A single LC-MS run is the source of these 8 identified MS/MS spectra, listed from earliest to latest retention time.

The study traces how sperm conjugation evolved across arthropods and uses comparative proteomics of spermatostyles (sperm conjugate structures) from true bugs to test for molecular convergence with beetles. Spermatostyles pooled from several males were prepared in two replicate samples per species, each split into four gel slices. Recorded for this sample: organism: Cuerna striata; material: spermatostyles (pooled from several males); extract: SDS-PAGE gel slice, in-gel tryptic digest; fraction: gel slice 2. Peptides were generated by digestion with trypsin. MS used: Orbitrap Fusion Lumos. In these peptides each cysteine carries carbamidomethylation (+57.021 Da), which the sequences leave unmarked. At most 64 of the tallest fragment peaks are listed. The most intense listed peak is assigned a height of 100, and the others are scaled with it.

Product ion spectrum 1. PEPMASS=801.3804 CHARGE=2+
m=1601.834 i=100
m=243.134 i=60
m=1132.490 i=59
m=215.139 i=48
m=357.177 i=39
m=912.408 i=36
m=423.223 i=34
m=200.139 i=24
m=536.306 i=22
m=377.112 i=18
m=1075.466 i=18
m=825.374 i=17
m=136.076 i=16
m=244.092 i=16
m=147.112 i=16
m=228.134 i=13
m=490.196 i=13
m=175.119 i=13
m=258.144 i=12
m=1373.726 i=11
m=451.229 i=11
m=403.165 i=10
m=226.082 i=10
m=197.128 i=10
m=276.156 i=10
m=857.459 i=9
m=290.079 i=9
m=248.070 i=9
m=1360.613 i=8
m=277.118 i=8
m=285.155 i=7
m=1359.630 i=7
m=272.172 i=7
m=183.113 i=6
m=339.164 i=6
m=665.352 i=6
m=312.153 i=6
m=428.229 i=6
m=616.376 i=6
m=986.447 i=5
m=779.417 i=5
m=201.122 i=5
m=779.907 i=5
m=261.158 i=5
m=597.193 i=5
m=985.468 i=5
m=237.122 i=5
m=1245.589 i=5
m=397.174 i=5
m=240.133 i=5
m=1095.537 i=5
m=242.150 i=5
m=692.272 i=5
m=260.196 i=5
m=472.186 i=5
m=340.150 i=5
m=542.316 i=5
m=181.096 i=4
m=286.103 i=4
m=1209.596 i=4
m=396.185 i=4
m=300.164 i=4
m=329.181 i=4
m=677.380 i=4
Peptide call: IENLGYSCELFEK
Confidence: very strong, 99%
Chemical formula: C71H108N16O24S | Calculated monoisotopic mass: 1600.7443 Da | From protein: CASC1 C-terminal domain-containing protein (g.5123, A0A1B6FPG4) | Residues: 8-20
Fragment annotation:
immonium Y: 136.076
y_1: 147.112
int. NL-CO: 200.139
a_2: 215.139
int. EN-H2O: 226.082
int. NL: 228.134
b_2: 243.134
int. EN: 244.092
int. SC: 248.070
y_2-H2O: 258.144
int. LF: 261.158
y_2: 276.156
int. FE: 277.118
int. NLG: 285.155
int. CE: 290.079
a_3: 329.181
b_3-H2O: 339.164
b_3-NH3: 340.150
b_3: 357.177
int. SCE: 377.112
int. CEL: 403.165
y_3: 423.223
int. SCEL: 490.196
y_4: 536.306
y_5: 665.352
y_6: 825.374
y_7: 912.408
y_8: 1075.466
y_9: 1132.490
y_10: 1245.589
y_11: 1359.630

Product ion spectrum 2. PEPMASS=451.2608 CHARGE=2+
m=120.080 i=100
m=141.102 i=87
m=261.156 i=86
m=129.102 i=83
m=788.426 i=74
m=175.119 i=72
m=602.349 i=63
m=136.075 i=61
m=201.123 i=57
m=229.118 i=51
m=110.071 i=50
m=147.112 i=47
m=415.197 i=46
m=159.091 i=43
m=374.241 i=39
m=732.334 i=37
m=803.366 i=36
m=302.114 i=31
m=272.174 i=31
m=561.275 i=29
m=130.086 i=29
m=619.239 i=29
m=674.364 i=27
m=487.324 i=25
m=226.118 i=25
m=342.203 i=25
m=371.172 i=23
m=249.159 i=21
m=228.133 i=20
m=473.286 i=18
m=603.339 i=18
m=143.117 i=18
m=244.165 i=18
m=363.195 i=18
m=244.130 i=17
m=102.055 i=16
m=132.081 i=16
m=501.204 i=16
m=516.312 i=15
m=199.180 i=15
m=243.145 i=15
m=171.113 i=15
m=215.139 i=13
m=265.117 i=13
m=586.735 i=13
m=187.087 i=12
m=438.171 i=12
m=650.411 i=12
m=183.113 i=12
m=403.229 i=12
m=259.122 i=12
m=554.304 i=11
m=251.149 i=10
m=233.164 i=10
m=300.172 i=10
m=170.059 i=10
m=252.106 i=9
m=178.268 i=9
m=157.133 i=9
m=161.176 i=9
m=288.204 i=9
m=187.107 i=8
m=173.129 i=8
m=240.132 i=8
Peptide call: IWDLLNK
Confidence: very strong, 99%
Chemical formula: C43H68N10O11 | Calculated monoisotopic mass: 900.5069 Da | From protein: Cilia- and flagella-associated protein 58 central coiled coil domain-containing protein (g.34947, A0A1B6ES40) | Residues: 69-75
Fragment annotation:
y_1-H2O: 129.102
y_1-NH3: 130.086
y_1: 147.112
immonium W: 159.091
y_2-H2O: 243.145
y_2-NH3: 244.130
y_4++: 244.165
y_2: 261.156
a_2: 272.174
b_2: 300.172
int. DLL: 342.203
y_3: 374.241
b_3: 415.197
y_4: 487.324
y_5: 602.349
y_6: 788.426

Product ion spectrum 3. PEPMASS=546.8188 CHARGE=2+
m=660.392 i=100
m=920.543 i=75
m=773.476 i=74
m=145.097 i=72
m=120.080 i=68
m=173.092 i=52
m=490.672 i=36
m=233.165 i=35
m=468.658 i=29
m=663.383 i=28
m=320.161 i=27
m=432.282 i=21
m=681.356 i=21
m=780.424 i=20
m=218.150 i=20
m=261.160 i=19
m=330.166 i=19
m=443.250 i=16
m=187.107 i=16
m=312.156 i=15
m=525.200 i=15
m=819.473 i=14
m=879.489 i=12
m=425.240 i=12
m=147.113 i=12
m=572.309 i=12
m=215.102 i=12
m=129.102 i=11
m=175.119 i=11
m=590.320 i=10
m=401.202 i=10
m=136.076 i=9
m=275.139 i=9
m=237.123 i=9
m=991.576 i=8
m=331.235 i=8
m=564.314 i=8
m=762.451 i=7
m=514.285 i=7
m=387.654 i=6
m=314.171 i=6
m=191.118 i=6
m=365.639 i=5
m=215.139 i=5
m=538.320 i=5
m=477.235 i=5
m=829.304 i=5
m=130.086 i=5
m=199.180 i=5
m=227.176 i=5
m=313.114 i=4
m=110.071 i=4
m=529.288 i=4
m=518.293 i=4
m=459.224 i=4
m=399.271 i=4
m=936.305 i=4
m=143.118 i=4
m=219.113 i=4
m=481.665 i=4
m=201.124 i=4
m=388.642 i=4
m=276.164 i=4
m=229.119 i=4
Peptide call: TAFLIDTIAK
Confidence: very strong, 99%
Chemical formula: C51H85N11O15 | Calculated monoisotopic mass: 1091.6227 Da
Fragment annotation:
immonium F: 120.080
y_1-H2O: 129.102
y_1-NH3: 130.086
a_2: 145.097
y_1: 147.113
b_2: 173.092
int. AF-CO: 191.118
int. LI-CO: 199.180
y_2-NH3: 201.124
int. TI: 215.139
y_2: 218.150
int. AF: 219.113
int. LI: 227.176
int. ID: 229.119
int. FL-CO: 233.165
int. FL: 261.160
int. IDT-H2O: 312.156
b_3: 320.161
int. IDT: 330.166
y_3: 331.235
int. DTIA: 401.202
y_4: 432.282
int. LIDT: 443.250
y_6: 660.392
y_7: 773.476
y_8: 920.543
y_9: 991.576
Likely co-fragmented peptide: DVVVYLETR (2+, m/z 547.30): y_1 175.119, b_2 215.102, y_2 276.164, b_3 314.171, y_4 518.293, y_5 681.356, y_6 780.424, y_7 879.489

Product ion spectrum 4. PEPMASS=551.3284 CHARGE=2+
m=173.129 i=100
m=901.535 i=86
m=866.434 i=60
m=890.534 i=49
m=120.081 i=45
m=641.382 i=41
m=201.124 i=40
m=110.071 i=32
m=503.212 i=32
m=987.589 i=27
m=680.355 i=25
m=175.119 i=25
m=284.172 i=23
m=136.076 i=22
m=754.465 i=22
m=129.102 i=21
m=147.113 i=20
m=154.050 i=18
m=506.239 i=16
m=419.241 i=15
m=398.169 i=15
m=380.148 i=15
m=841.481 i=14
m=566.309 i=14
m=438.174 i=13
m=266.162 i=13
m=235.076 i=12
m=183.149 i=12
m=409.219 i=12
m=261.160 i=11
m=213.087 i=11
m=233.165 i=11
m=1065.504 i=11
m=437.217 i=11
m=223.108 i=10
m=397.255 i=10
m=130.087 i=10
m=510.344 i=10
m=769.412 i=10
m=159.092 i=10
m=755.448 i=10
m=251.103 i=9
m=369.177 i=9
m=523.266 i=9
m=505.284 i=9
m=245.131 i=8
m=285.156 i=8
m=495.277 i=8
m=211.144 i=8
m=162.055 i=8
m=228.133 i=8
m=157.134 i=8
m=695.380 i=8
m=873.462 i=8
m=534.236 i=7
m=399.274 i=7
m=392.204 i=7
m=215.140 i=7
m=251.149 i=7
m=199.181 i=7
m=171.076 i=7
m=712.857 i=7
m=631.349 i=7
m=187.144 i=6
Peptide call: TVFLMLLHK
Confidence: very strong, 99%
Chemical formula: C53H88N12O11S | Calculated monoisotopic mass: 1100.6416 Da | From protein: ABC transporter domain-containing protein (g.20062, A0A1B6F927) | Residues: 1265-1273
Fragment annotation:
immonium H: 110.071
immonium F: 120.081
y_1-H2O: 129.102
y_1-NH3: 130.087
y_1: 147.113
a_2: 173.129
b_2: 201.124
y_2-H2O: 266.162
y_2: 284.172
int. FLM: 392.204
y_3: 397.255
int. MLLH: 495.277
int. FLML: 505.284
y_4: 510.344
y_5: 641.382
y_6: 754.465
y_7: 901.535

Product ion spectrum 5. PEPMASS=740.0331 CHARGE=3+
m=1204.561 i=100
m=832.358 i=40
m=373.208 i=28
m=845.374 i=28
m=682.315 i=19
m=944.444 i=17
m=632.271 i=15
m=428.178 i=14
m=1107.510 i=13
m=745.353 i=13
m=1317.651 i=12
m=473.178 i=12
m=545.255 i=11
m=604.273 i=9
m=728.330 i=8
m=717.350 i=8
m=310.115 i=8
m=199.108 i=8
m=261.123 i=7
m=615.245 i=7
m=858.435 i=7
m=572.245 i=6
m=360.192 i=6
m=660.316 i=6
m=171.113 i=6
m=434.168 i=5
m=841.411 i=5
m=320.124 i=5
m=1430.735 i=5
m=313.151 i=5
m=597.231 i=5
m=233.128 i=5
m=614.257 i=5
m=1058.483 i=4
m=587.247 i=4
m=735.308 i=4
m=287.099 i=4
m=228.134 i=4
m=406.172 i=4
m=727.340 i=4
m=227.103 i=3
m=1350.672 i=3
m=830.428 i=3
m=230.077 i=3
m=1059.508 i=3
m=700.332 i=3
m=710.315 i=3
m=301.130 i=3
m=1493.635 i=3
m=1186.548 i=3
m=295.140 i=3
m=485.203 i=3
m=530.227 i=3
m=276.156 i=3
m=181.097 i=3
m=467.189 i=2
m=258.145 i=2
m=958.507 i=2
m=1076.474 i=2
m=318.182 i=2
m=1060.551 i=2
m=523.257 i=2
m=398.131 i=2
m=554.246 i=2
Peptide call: GVPTNDGFILPYVYHGDPEK
Confidence: very strong, 99%
Chemical formula: C103H148N24O31 | Calculated monoisotopic mass: 2217.0742 Da | From protein: J domain-containing protein (g.23900, A0A1B6F5N3) | Residues: 70-89
Fragment annotation:
int. PT-CO: 171.113
int. PT-H2O: 181.097
int. PT: 199.108
int. PE: 227.103
int. ND: 230.077
int. PY-CO: 233.128
y_2-H2O: 258.145
int. PY: 261.123
y_2: 276.156
int. NDG: 287.099
int. PTN-H2O: 295.140
int. YH: 301.130
int. HGD: 310.115
int. PTN: 313.151
int. GFI: 318.182
int. DGF: 320.124
int. PYV: 360.192
y_3: 373.208
int. PTND: 428.178
int. NDGF: 434.168
int. YHGD: 473.178
int. PYVY: 523.257
y_5: 545.255
int. PTNDGF: 632.271
int. PYVYH: 660.316
y_6: 682.315
y_7: 845.374
y_8: 944.444
y_9: 1107.510
y_10-H2O: 1186.548
y_10: 1204.561
y_11: 1317.651
y_12: 1430.735

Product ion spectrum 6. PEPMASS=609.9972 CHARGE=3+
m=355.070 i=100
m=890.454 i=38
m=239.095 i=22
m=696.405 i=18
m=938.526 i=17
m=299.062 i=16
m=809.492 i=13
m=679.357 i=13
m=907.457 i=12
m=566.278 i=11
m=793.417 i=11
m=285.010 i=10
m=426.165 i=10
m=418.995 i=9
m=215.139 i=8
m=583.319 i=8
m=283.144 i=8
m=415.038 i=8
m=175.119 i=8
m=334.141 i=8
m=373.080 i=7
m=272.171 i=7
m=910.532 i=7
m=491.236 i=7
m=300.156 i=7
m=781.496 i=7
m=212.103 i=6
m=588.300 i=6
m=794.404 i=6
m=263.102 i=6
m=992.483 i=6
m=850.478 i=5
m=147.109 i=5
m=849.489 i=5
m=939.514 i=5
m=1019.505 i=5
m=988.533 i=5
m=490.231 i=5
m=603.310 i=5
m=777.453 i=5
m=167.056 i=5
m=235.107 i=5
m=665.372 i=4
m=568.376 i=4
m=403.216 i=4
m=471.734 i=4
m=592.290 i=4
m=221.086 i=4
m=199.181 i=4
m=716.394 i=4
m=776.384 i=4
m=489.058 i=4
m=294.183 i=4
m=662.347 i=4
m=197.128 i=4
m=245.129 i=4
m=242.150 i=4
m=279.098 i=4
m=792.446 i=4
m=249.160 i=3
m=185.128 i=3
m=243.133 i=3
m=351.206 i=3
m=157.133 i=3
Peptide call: RPLSELLEPNLYMPR
Confidence: very strong, 99%
Chemical formula: C82H134N22O23S | Calculated monoisotopic mass: 1826.9713 Da
Fragment annotation:
y_1: 175.119
y_2: 272.171
y_3: 403.216
y_4: 566.278
b_5: 583.319
y_5: 679.357
b_6: 696.405
y_6-NH3: 776.384
a_7: 781.496
b_7-NH3: 792.446
y_6: 793.417
b_7: 809.492
y_7: 890.454
a_8: 910.532
b_8: 938.526
y_8: 1019.505

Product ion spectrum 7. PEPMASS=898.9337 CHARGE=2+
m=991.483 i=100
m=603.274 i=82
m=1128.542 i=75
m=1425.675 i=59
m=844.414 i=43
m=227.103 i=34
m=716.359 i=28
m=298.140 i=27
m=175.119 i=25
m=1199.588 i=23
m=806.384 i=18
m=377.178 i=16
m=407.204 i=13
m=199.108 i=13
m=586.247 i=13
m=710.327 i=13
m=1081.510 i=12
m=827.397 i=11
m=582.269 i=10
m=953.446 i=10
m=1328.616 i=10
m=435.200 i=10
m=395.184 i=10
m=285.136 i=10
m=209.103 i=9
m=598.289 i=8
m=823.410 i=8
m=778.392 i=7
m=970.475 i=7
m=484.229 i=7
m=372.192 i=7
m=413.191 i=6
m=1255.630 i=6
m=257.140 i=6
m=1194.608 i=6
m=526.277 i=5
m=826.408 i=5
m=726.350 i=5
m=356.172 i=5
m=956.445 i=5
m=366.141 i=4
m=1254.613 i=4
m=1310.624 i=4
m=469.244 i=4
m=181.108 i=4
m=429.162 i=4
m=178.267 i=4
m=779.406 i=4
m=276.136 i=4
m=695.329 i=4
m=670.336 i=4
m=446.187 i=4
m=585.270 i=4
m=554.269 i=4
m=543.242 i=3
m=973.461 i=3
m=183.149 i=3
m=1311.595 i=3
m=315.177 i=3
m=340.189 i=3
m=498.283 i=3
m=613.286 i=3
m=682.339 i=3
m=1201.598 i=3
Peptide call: (pyro)-QFLPEAHFQIPESDR
Confidence: very strong, 99%
Chemical formula: C82H117N21O25 | Calculated monoisotopic mass: 1795.8529 Da
Fragment annotation:
y_1: 175.119
int. AH-CO: 181.108
int. PE-CO: 199.108
int. AH: 209.103
int. PE: 227.103
int. HF-CO: 257.140
int. FQ: 276.136
int. HF: 285.136
int. PEA: 298.140
int. LPE: 340.189
int. AHF: 356.172
b_3: 372.192
y_3: 377.178
b_7-NH3++: 395.184
int. HFQ: 413.191
int. PESD: 429.162
int. PEAH: 435.200
b_4: 469.244
int. AHFQ: 484.229
int. HFQI: 526.277
int. PEAHF: 582.269
y_5-NH3: 586.247
b_5: 598.289
y_5: 603.274
int. PEAHFQ: 710.327
y_6: 716.359
a_7: 778.392
b_7: 806.384
y_7-H2O: 826.408
y_7-NH3: 827.397
y_7: 844.414
b_8: 953.446
y_8: 991.483
b_9: 1081.510
y_9: 1128.542
y_10: 1199.588
y_11-H2O: 1310.624
y_11-NH3: 1311.595
y_11: 1328.616
y_12: 1425.675

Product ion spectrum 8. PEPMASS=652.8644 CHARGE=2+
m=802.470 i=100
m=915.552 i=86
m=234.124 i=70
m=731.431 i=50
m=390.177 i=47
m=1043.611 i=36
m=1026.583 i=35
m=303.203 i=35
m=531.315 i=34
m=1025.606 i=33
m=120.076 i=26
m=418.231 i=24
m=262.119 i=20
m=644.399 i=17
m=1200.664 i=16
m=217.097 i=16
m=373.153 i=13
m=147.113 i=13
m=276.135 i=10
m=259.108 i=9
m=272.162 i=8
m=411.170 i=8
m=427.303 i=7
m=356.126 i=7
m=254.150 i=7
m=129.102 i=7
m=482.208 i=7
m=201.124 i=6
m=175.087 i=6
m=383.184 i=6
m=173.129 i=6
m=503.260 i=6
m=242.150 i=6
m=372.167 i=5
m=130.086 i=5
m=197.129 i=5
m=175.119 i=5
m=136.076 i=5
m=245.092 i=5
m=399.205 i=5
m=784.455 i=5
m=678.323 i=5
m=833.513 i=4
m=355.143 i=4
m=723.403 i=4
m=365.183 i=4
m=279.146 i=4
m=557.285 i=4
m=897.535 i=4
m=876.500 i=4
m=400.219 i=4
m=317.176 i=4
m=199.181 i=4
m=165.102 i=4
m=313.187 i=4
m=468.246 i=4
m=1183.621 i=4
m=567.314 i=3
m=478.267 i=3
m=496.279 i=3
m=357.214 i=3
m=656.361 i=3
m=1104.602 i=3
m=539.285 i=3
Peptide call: NFQLASILDGVK
Confidence: very strong, 99%
Chemical formula: C59H97N15O18 | Calculated monoisotopic mass: 1303.7136 Da
Fragment annotation:
y_1-H2O: 129.102
y_1-NH3: 130.086
y_1: 147.113
int. SI-CO: 173.129
int. SI: 201.124
a_2: 234.124
int. QL: 242.150
b_2-NH3: 245.092
int. LAS-H2O: 254.150
b_2: 262.119
int. LAS: 272.162
int. FQ: 276.135
y_3: 303.203
int. QLA: 313.187
y_7-H2O++: 357.214
b_3-H2O: 372.167
b_3-NH3: 373.153
b_3: 390.177
y_4-H2O: 400.219
y_4: 418.231
b_4: 503.260
y_5: 531.315
y_6: 644.399
y_7: 731.431
y_8-H2O: 784.455
y_8: 802.470
y_9-H2O: 897.535
y_9: 915.552
y_10-H2O: 1025.606
y_10-NH3: 1026.583
y_10: 1043.611